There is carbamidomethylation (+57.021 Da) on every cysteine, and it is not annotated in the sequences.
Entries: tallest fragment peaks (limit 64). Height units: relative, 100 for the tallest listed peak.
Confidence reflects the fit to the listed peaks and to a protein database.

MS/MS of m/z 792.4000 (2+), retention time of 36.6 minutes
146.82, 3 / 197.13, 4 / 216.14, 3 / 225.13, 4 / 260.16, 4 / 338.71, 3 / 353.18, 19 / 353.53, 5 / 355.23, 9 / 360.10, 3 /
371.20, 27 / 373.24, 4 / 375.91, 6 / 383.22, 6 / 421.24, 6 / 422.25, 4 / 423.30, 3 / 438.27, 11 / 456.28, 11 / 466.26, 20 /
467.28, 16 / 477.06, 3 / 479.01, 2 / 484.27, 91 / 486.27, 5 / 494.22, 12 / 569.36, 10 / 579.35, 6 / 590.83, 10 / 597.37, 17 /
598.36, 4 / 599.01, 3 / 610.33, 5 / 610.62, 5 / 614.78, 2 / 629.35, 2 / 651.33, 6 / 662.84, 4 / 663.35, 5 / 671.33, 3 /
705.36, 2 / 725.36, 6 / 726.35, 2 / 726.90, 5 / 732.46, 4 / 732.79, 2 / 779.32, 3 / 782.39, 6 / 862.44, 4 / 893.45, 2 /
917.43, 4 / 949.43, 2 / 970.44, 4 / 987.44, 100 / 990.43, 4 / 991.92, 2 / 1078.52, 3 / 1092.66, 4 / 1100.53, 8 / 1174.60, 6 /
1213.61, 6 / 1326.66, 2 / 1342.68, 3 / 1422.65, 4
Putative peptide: EIQIIPLQRDDED
P(correct): 90%
Modified residues: none
Elemental formula: C67H110N18O26
Calculated monoisotopic mass: 1582.7839 Da
Precursor mass error: +1.0 ppm
Source protein: Inositol monophosphatase 1 (JEQ12_019565, A0A836ACT4)
Protein positions: 585-597
Organism: Ovis aries
Labelled peaks:
146.82, 3 = n/a / 197.13, 4 = n/a / 216.14, 3 = n/a / 225.13, 4 = b2-H2O / 260.16, 4 = n/a / 338.71, 3 = n/a / 353.18, 19 = b3-H2O / 353.53, 5 = n/a / 355.23, 9 = int IQI / 360.10, 3 = y3-H2O /
371.20, 27 = b3 / 373.24, 4 = n/a / 375.91, 6 = n/a / 383.22, 6 = n/a / 421.24, 6 = n/a / 422.25, 4 = n/a / 423.30, 3 = n/a / 438.27, 11 = n/a / 456.28, 11 = a4 / 466.26, 20 = b4-H2O /
467.28, 16 = n/a / 477.06, 3 = n/a / 479.01, 2 = n/a / 484.27, 91 = b4 / 486.27, 5 = n/a / 494.22, 12 = y8++ / 569.36, 10 = n/a / 579.35, 6 = b5-H2O / 590.83, 10 = n/a / 597.37, 17 = b5 /
598.36, 4 = n/a / 599.01, 3 = n/a / 610.33, 5 = int PLQRD / 610.62, 5 = n/a / 614.78, 2 = n/a / 629.35, 2 = n/a / 651.33, 6 = n/a / 662.84, 4 = n/a / 663.35, 5 = n/a / 671.33, 3 = y11++ /
705.36, 2 = n/a / 725.36, 6 = int PLQRDD / 726.35, 2 = n/a / 726.90, 5 = n/a / 732.46, 4 = n/a / 732.79, 2 = n/a / 779.32, 3 = n/a / 782.39, 6 = n/a / 862.44, 4 = n/a / 893.45, 2 = n/a /
917.43, 4 = n/a / 949.43, 2 = n/a / 970.44, 4 = n/a / 987.44, 100 = y8 / 990.43, 4 = n/a / 991.92, 2 = n/a / 1078.52, 3 = n/a / 1092.66, 4 = n/a / 1100.53, 8 = y9 / 1174.60, 6 = n/a /
1213.61, 6 = y10 / 1326.66, 2 = n/a / 1342.68, 3 = n/a / 1422.65, 4 = n/a

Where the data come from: Sample from Ovis aries. The digesting enzyme was trypsin. Source instrument: timsTOF Pro.